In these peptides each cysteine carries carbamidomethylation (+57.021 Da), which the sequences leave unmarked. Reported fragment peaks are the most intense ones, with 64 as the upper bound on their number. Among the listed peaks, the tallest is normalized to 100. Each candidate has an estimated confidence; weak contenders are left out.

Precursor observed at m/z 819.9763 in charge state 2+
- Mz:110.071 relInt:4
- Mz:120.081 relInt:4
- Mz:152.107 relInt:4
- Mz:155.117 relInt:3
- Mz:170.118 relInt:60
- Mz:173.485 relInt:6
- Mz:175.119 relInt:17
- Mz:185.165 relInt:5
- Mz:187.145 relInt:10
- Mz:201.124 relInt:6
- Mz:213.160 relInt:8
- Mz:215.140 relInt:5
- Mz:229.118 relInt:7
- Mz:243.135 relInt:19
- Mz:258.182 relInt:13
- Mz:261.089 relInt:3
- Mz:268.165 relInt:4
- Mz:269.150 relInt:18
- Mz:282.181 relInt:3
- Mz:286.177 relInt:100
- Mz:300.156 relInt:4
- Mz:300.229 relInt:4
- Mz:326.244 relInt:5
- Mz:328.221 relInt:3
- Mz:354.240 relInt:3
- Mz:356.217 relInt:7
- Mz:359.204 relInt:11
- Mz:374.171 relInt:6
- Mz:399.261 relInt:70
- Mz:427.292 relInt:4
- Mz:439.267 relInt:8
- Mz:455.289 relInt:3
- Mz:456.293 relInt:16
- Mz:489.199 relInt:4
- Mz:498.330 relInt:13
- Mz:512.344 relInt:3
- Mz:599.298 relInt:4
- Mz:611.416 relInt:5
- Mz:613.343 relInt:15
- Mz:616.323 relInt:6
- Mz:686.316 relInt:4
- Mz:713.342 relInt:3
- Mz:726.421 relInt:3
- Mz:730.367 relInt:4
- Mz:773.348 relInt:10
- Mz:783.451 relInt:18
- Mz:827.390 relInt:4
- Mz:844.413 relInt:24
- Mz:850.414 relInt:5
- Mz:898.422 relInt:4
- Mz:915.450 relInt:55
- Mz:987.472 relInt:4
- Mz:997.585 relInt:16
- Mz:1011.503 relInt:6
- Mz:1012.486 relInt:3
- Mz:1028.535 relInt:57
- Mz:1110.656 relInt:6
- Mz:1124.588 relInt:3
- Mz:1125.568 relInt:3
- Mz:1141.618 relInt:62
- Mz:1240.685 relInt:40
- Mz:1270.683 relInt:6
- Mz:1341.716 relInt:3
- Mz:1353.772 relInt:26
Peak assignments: 175.119 = y1 | 185.165 = internal LV-CO | 213.160 = internal LV | 258.182 = a2 | 268.165 = b2-H2O | 269.150 = b2-NH3 | 282.181 = internal PAL | 286.177 = b2 | 300.229 = internal K(+86.04)L-CO | 326.244 = internal LVI | 328.221 = internal K(+86.04)L | 399.261 = b3 | 427.292 = internal K(+86.04)LV | 439.267 = y4-NH3 | 455.289 = b8++ | 456.293 = y4 | 498.330 = b4 | 599.298 = y5-NH3 | 611.416 = b5 | 616.323 = y5 | 713.342 = y6-NH3 | 730.367 = y6 | 827.390 = y7-NH3 | 844.413 = y7 | 898.422 = y8-NH3 | 915.450 = y8 | 1011.503 = y9-NH3 | 1028.535 = y9 | 1124.588 = y10-NH3 | 1141.618 = y10 | 1240.685 = y11 | 1353.772 = y12
Candidate peptides: {"AK(+86.04)LVILANNCPALR": "high"}
Theoretical neutral mass: 1637.9287 Da
Precursor error: +5.7 ppm
Intensity explained: 69%
Taxon: Mus musculus

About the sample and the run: Material from Mus musculus was analysed. Proteins were cut into peptides with trypsin. Tandem mass spectra were obtained on Q Exactive Plus by means of HCD fragmentation.